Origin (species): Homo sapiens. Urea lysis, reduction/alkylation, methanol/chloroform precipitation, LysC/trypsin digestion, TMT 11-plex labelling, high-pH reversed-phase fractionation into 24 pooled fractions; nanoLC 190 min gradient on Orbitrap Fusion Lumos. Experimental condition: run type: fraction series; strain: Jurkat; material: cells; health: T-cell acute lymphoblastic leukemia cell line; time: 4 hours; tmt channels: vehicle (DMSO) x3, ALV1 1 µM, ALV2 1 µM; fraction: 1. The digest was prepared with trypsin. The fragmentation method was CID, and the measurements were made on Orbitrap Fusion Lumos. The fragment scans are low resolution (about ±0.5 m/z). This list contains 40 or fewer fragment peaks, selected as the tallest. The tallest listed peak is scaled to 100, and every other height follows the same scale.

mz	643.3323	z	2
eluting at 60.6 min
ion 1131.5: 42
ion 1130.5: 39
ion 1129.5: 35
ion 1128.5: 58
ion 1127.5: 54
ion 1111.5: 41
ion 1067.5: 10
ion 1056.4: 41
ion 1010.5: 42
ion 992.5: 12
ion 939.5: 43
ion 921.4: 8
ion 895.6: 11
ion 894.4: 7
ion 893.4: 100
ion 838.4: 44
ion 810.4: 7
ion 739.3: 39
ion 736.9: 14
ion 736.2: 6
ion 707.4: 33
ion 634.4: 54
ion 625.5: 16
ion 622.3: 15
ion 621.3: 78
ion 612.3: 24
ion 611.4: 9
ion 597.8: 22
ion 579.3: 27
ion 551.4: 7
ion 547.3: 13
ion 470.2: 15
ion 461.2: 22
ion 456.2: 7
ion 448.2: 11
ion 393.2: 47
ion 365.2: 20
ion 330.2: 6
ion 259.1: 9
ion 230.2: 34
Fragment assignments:
y2-NH3: 259.1
y3-NH3: 330.2
a1: 365.2
b1: 393.2
y4: 448.2
y5: 547.3
a2: 551.4
b2: 579.3
prec-H2O++: 634.4
y6: 707.4
b3: 739.3
a4: 810.4
b4: 838.4
y7: 893.4
y7 iso1: 894.4
b5-H2O: 921.4
b5: 939.5
b6-H2O: 992.5
b6: 1010.5
b7: 1111.5
Peptide call: [TMT6plex]-YWC[Carbamidomethyl]VTATR
Assignment confidence: 0.99
Not ruled out: none in contention
PTMs: a TMT 6/10/11-plex tag on the N-terminus and carbamidomethylation on C3
Chemical formula: C55[13C]4H89N14[15N]O15S
Error: +1.0 ppm
Source protein: E3 SUMO-protein ligase ZBED1 (ZBED1, O96006)
Location: 608-615
Organism: Homo sapiens
Precursor neutral mass: 1284.650 Da